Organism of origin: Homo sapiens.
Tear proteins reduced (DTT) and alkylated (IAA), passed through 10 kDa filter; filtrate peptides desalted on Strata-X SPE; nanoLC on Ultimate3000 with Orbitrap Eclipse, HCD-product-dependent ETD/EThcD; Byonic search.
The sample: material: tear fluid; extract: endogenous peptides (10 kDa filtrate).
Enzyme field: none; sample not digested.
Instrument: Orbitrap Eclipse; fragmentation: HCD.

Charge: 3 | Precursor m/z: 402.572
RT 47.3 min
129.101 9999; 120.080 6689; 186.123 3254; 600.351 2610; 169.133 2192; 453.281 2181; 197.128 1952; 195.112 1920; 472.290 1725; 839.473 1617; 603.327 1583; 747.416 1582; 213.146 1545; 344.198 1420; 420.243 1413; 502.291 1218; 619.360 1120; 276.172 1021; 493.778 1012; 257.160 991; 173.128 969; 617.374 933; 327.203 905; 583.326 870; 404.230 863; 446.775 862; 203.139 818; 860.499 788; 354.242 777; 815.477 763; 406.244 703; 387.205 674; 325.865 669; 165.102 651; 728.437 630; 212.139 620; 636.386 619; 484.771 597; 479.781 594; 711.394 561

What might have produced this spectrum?
AGKPVFKFQLA, very high

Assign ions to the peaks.
120.080 b3-H2O(2+); 203.139 y2; 257.160 b3; 344.198 int(PVF); 404.230 int(KFQ); 453.281 b5; 472.290 int(KPVF); 493.778 b9-NH3(2+); 502.291 b9(2+); 583.326 b6-NH3; 600.351 b6; 619.360 int(PVFKF); 728.437 b7; 747.416 int(PVFKFQ)

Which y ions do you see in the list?
y2.